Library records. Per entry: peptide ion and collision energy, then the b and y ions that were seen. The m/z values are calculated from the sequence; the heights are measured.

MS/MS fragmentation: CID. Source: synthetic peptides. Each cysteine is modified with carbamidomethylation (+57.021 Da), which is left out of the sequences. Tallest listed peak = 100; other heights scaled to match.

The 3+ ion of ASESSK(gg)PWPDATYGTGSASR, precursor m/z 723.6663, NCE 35
262.15; 2 = y2
288.12; 2 = b3
333.19; 3 = y3
375.15; 3 = b4
399.69; 5 = y8 2+
420.22; 9 = y4
450.21; 3 = y9 2+
462.18; 5 = b5
477.24; 36 = y5
485.73; 3 = y10 2+
494.23; 2 = b8 2+
542.76; 3 = b9 2+
543.25; 2 = y11 2+
578.29; 24 = y6
591.77; 62 = y12 2+
600.27; 7 = b10 2+
635.31; 100 = y7
684.81; 9 = y13 2+
686.31; 47 = b12 2+
704.32; 61 = b6
733.34; 21 = y14 2+
767.84; 16 = b13 2+
796.35; 11 = b14 2+
798.37; 38 = y8
801.37; 3 = b7
846.88; 13 = b15 2+
854.41; 18 = y15 2+
875.39; 8 = b16 2+
897.92; 17 = y16 2+
899.42; 21 = y9
918.91; 5 = b17 2+
941.44; 12 = y17 2+
954.42; 6 = b18 2+
970.46; 8 = y10
987.45; 40 = b8
1005.96; 6 = y18 2+
1084.51; 1 = b9
1085.49; 4 = y11
1182.54; 19 = y12
1199.53; 3 = b10
1270.57; 3 = b11
1371.62; 3 = b12

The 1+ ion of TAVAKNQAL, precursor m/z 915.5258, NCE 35
272.16; 4 = b3
343.20; 14 = b4
445.24; 3 = y4
471.29; 18 = b5
573.34; 34 = y5
585.34; 34 = b6
644.37; 51 = y6
713.39; 54 = b7
743.44; 27 = y7
784.43; 100 = b8

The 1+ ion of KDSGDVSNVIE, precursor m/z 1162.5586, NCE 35
474.26; 2 = y4
503.21; 13 = b5
561.29; 1 = y5
602.28; 15 = b6
660.36; 2 = y6
689.31; 7 = b7
803.35; 11 = b8
902.42; 61 = b9
919.44; 3 = y9
1015.51; 100 = b10
1034.46; 2 = y10

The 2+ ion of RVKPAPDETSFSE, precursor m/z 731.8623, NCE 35
235.09; 3 = y2
256.18; 3 = b2
382.16; 4 = y3
384.27; 14 = b3
447.25; 3 = b8 2+
469.19; 3 = y4
497.77; 2 = b9 2+
541.29; 5 = b10 2+
552.36; 21 = b5
570.24; 3 = y5
604.28; 3 = y11 2+
614.82; 13 = b11 2+
649.41; 28 = b6
653.81; 1 = y12 2+
658.34; 100 = b12 2+
699.28; 10 = y6
764.44; 17 = b7
893.48; 13 = b8
911.36; 16 = y8
982.40; 1 = y9
994.53; 6 = b9
1079.45; 15 = y10
1081.56; 5 = b10
1207.55; 2 = y11
1228.63; 6 = b11

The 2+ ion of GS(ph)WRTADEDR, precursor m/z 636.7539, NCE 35
290.15; 23 = y2
303.13; 2 = y5 2+
353.65; 1 = y6 2+
411.11; 1 = b3
419.19; 40 = y3
427.66; 2 = b7 2+
431.70; 7 = y7 2+
492.18; 3 = b8 2+
524.74; 100 = y8 2+
534.22; 5 = y4
549.70; 5 = b9 2+
567.21; 10 = b4
605.25; 19 = y5
608.24; 16 = y9 2+
668.26; 4 = b5
706.30; 8 = y6
739.29; 4 = b6
854.32; 15 = b7
862.40; 1 = y7
983.36; 5 = b8
1098.39; 4 = b9

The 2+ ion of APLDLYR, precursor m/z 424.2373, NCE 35
169.10; 10 = b2
175.12; 1 = y1
282.18; 5 = b3
338.18; 6 = y2
340.19; 6 = y5 2+
388.72; 100 = y6 2+
397.21; 5 = b4
451.27; 10 = y3
510.29; 2 = b5
566.29; 25 = y4
679.38; 38 = y5
776.43; 3 = y6

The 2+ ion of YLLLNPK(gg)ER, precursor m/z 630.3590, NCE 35
277.15; 4 = b2
390.24; 5 = b3
478.78; 100 = b7 2+
492.29; 5 = y7 2+
503.32; 3 = b4
546.30; 2 = y3
617.37; 12 = b5
643.35; 9 = y4
757.40; 11 = y5
870.48; 4 = y6
956.56; 13 = b7
983.56; 3 = y7
1085.60; 1 = b8

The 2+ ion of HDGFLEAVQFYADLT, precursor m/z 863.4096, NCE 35
419.21; 2 = y4
435.21; 1 = b8 2+
457.18; 1 = b4
570.27; 3 = b5
572.77; 2 = b10 2+
582.28; 6 = y5
654.31; 10 = b11 2+
689.82; 4 = b12 2+
699.31; 9 = b6
729.35; 8 = y6
747.34; 45 = b13 2+
770.35; 8 = b7
803.88; 100 = b14 2+
869.42; 20 = b8
956.47; 3 = y8
997.47; 20 = b9
1027.51; 3 = y9
1144.54; 19 = b10
1156.55; 2 = y10
1307.61; 12 = b11
1378.64; 9 = b12
1493.67; 8 = b13

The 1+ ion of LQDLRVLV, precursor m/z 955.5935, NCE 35
357.18; 2 = b3
486.34; 2 = y4
599.42; 100 = y5
626.36; 11 = b5
714.45; 4 = y6
725.43; 4 = b6
838.51; 16 = b7

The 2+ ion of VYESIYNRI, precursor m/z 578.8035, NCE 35
263.14; 30 = b2
283.16; 3 = y4 2+
288.20; 7 = y2
383.22; 1 = y6 2+
392.18; 19 = b3
402.25; 22 = y3
447.74; 15 = y7 2+
479.21; 17 = b4
513.26; 48 = b8 2+
529.27; 8 = y8 2+
565.31; 100 = y4
592.30; 15 = b5
678.39; 13 = y5
755.36; 8 = b6
765.43; 35 = y6
869.40; 2 = b7
894.47; 43 = y7
1025.51; 5 = b8
1057.53; 1 = y8

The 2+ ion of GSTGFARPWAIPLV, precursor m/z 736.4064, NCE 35
328.22; 37 = y3
441.31; 4 = y4
516.26; 4 = b10 2+
572.80; 7 = b11 2+
613.86; 1 = y11 2+
621.32; 12 = b12 2+
664.38; 4 = y12 2+
677.34; 23 = b7
698.42; 1 = y6
707.90; 2 = y13 2+
795.48; 4 = y7
960.47; 2 = b9
1031.51; 7 = b10
1144.59; 100 = b11

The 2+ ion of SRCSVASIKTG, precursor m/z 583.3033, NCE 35
177.09; 2 = y2
244.14; 1 = b2
305.18; 12 = y3
374.67; 1 = b7 2+
381.72; 1 = y8 2+
418.27; 7 = y4
431.22; 3 = b8 2+
491.20; 6 = b4
495.26; 7 = b9 2+
505.30; 6 = y5
539.79; 2 = y10 2+
545.79; 88 = b10 2+
576.34; 4 = y6
590.27; 4 = b5
661.31; 13 = b6
748.34; 17 = b7
861.42; 100 = b8
922.47; 2 = y9
989.52; 22 = b9

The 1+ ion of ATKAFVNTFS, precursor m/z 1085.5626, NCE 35
354.17; 2 = y3
519.29; 15 = b5
567.28; 1 = y5
618.36; 45 = b6
714.35; 5 = y6
732.40; 19 = b7
785.38; 4 = y7
833.45; 26 = b8
913.48; 24 = y8
980.52; 100 = b9
1014.53; 3 = y9

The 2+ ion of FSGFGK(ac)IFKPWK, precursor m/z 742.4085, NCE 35
235.11; 1 = b2
292.13; 4 = b3
333.19; 12 = y2
430.24; 100 = y3
439.20; 3 = b4
494.80; 3 = y7 2+
496.22; 2 = b5
523.31; 10 = y8 2+
558.34; 39 = y4
596.85; 18 = y9 2+
625.36; 72 = y10 2+
666.32; 19 = b6
669.36; 39 = b11 2+
705.41; 58 = y5
779.41; 29 = b7
818.49; 52 = y6
926.48; 27 = b8
988.60; 16 = y7
1045.62; 55 = y8
1054.57; 40 = b9
1151.62; 7 = b10
1192.69; 5 = y9
1249.71; 14 = y10
1336.74; 2 = y11
1337.70; 19 = b11